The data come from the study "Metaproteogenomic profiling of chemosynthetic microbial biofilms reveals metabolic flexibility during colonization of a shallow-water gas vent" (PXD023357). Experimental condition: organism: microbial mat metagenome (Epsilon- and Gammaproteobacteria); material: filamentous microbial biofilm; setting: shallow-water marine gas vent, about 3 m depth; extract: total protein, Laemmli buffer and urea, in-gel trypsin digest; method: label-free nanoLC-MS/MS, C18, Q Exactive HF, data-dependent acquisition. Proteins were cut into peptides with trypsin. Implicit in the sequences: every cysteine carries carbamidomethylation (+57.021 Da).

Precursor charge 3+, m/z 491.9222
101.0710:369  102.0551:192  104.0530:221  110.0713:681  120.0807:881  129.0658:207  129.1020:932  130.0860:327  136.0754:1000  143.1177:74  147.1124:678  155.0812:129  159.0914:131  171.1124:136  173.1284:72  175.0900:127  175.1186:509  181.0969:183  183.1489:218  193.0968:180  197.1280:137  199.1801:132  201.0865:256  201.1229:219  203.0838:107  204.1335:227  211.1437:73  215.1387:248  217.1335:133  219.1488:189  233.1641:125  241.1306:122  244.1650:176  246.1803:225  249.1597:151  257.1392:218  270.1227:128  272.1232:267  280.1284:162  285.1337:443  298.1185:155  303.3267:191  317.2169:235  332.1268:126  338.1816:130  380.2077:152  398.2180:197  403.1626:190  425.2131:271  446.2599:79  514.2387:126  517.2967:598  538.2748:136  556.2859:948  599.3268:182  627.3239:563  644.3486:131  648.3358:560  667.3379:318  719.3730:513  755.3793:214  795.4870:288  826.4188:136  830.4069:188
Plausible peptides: {"HFITGAQAMAEAVK": 0.99}
Chemical formula: C65H104N18O19S
Monoisotopic mass: 1472.7446 Da
Error: +0.1 ppm
Cleavages seen: 11 of 13
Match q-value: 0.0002
Observed mass: 1472.745 Da
Residues the ladder does not order: H1-F2, T4-G5
Matched peaks: 556.2859 (b_5), 129.1020 (y_1-H2O), 120.0807 (F immonium), 110.0713 (H immonium), 147.1124 (y_1), 517.2967 (y_5), 627.3239 (b_6), 648.3358 (y_6), 719.3730 (y_7), 285.1337 (b_2), 101.0710 (Q immonium), 130.0860 (y_1-NH3), 272.1232 (internal AEA), 201.0865 (internal AE), 215.1387 (internal IT), 317.2169 (y_3), 246.1803 (y_2), 104.0530 (M immonium), 257.1392 (a_2), 755.3793 (b_7), 129.0658 (internal GA), 398.2180 (b_3), 102.0551 (E immonium), 403.1626 (internal AMAE), 830.4069 (y_8-NH3), 599.3268 (a_6), 380.2077 (b_3-H2O), 197.1280 (internal IT-H2O), 171.1124 (internal AV), 538.2748 (b_5-H2O), 826.4188 (b_8), 175.0900 (internal AM-CO), 332.1268 (internal MAE), 241.1306 (b_4-H2O++), 203.0838 (internal AM), 446.2599 (y_4), 143.1177 (internal AV-CO)